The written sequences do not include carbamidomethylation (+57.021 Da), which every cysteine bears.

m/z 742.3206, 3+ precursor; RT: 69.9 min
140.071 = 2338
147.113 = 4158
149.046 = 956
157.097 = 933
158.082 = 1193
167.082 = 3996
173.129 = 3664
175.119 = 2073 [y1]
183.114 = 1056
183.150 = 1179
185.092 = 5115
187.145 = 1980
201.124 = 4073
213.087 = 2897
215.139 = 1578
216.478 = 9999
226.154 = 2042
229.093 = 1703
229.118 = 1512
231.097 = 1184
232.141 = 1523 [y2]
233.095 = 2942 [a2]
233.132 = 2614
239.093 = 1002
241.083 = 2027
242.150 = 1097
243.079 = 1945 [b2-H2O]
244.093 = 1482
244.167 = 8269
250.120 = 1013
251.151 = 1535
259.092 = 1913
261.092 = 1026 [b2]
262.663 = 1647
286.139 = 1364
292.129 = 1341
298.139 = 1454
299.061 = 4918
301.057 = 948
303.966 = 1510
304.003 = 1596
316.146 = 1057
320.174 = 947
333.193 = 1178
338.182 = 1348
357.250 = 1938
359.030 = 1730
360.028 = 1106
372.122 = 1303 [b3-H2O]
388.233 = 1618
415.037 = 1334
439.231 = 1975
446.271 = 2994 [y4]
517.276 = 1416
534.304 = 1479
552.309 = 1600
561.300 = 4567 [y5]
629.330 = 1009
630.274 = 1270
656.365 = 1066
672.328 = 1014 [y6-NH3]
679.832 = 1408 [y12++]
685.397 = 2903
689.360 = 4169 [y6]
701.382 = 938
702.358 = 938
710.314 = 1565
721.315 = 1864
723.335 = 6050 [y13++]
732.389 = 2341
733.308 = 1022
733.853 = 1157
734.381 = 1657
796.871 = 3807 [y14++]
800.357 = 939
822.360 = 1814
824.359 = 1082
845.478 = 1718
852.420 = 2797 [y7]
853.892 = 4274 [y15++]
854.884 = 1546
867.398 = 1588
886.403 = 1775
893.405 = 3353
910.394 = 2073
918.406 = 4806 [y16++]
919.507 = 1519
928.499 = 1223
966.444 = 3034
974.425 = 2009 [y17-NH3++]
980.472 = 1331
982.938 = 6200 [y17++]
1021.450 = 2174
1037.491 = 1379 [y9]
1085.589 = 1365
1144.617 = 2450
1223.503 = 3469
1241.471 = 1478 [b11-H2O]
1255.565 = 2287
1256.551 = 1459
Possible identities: {"EMEENFSVEAANYQDTIGR + a sodium ion in place of a proton (+21.982 Da) (site open)": 0.90}
Protein's organism: Bos taurus
Precursor neutral mass: 2223.940 Da

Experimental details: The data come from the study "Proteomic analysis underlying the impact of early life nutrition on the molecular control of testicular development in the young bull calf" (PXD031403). Derived from Bos taurus. Protease: trypsin. The spectra come from Q Exactive, and fragmentation was by HCD.